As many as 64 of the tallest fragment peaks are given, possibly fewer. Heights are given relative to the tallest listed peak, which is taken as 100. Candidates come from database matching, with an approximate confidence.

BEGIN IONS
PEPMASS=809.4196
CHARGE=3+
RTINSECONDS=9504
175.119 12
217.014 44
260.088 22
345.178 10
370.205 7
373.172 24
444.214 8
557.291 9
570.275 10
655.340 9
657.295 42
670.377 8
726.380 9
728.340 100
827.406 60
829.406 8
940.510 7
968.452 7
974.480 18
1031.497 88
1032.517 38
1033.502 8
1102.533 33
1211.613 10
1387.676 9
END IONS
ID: SDGIIALGGGVVGDLAGFVASTYMR
Confidence in the match: 99%
Monoisotopic mass: 2425.2311 Da; Mass error: +2.4 ppm; Explained intensity: 77%; Protein match: 3-dehydroquinate synthase (aroB, Q8DUW2); Measured neutral mass: 2425.237 Da
Fragment assignments: 728.340 y6; 1031.497 y9; 827.406 y7; 657.295 y5; 1102.533 y10; 373.172 b4; 260.088 b3; 974.480 y8; 175.119 y1; 1211.613 b14; 570.275 y4; 345.178 a4; 1387.676 y13; 557.291 b6; 670.377 b7; 940.510 b11

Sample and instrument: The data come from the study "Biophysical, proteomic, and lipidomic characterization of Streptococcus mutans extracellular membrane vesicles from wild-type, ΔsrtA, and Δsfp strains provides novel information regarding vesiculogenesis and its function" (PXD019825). The specimen is from Streptococcus mutans serotype C. Recorded for this sample: material: cytoplasmic membrane; medium: Terleckyj defined medium; genotype: sfp deletion. Peptides were generated by digestion with trypsin. The data come from Q Exactive HF.